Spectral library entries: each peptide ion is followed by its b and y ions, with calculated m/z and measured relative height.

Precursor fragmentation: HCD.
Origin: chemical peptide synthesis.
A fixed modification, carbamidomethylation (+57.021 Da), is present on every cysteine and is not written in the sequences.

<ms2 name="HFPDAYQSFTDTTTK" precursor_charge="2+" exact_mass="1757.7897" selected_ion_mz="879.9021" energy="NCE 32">
<Mz>147.11 248.16 285.13 349.21 450.26 473.71 497.21 565.28 568.25 597.76 666.33 705.80 731.31 737.84 811.37 813.40 859.37 900.43 946.41 1028.49 1093.47 1191.55 1194.52 1262.59 1309.55 1377.62 1410.60 1474.67 1511.64 1621.74</Mz>
<intensity>3.3 6.0 100.0 4.4 9.2 0.5 2.0 3.8 1.9 0.7 7.4 0.3 2.1 5.4 4.8 5.1 2.5 10.8 1.0 4.3 1.2 5.4 0.4 7.6 2.1 3.6 0.6 47.9 0.4 2.8</intensity>
<ion>"y1" "y2" "b2" "y3" "y4" "b8(2+)" "b4" "y5" "b5" "b10(2+)" "y6" "b12(2+)" "b6" "y13(2+)" "y14(2+)" "y7" "b7" "y8" "b8" "y9" "b9" "y10" "b10" "y11" "b11" "y12" "b12" "y13" "b13" "y14"</ion>
</ms2>

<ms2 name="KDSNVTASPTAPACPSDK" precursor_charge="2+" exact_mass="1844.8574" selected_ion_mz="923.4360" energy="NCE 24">
<Mz>244.13 446.22 544.27 606.26 645.32 716.36 774.35 803.39 850.38 1001.49 1043.48 1072.53 1130.51 1201.55 1240.62 1302.60 1400.65</Mz>
<intensity>9.7 59.5 33.0 11.7 21.9 58.1 85.6 69.6 16.2 10.6 100.0 64.2 64.0 28.0 10.9 47.2 17.3</intensity>
<ion>"b2" "y4" "b5" "y5" "b6" "b7" "y7" "b8" "b17(2+)" "b10" "y10" "b11" "y11" "y12" "b13" "y13" "b14"</ion>
</ms2>

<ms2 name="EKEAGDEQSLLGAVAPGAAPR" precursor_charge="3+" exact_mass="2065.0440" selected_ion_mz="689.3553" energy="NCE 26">
<Mz>175.12 258.14 272.17 284.66 320.18 343.21 369.72 387.19 414.25 433.75 458.22 471.27 487.71 490.29 515.25 544.25 546.83 568.32 600.79 629.30 630.27 639.36 664.82 714.35 738.43 749.87 759.32 809.46 866.48 887.37 974.41 979.57 1087.49 1092.65 1179.68 1200.57 1257.60 1328.63 1427.70 1498.74</Mz>
<intensity>0.6 1.3 2.1 37.3 9.6 2.5 0.5 1.0 2.0 0.4 1.9 8.2 2.0 0.9 0.9 4.2 0.3 100.0 4.9 7.3 1.9 47.0 16.0 5.6 20.6 3.5 1.7 7.5 36.3 2.1 3.4 8.3 7.2 0.3 0.3 3.2 1.2 4.0 1.9 2.7</intensity>
<ion>"y1" "b2" "y2" "y6(2+)" "y7(2+)" "y3" "y8(2+)" "b3" "y4" "y10(2+)" "b4" "y5" "b9(2+)" "y11(2+)" "b5" "b10(2+)" "y12(2+)" "y6" "b11(2+)" "b12(2+)" "b6" "y7" "b13(2+)" "b14(2+)" "y8" "b15(2+)" "b7" "y9" "y10" "b8" "b9" "y11" "b10" "y12" "y13" "b11" "b12" "b13" "b14" "b15"</ion>
</ms2>

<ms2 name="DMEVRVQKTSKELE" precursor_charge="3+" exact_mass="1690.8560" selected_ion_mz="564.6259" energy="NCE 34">
<Mz>148.06 247.07 261.14 316.15 353.68 376.12 390.19 417.73 481.76 518.28 544.28 605.31 609.35 631.29 651.85 658.88 706.36 716.37 723.40 730.36 772.91 788.92 834.46 858.41 986.51</Mz>
<intensity>50.2 31.6 16.8 2.1 1.4 12.9 1.5 3.6 0.5 6.4 4.3 12.2 14.3 6.7 3.7 51.3 14.3 8.8 100.0 4.9 9.1 4.3 7.3 6.6 2.1</intensity>
<ion>"y1" "b2" "y2" "b5(2+)" "y6(2+)" "b3" "y3" "y7(2+)" "y8(2+)" "y4" "b9(2+)" "y5" "y10(2+)" "b5" "b11(2+)" "y11(2+)" "y6" "b12(2+)" "y12(2+)" "b6" "b13(2+)" "y13(2+)" "y7" "b7" "b8"</ion>
</ms2>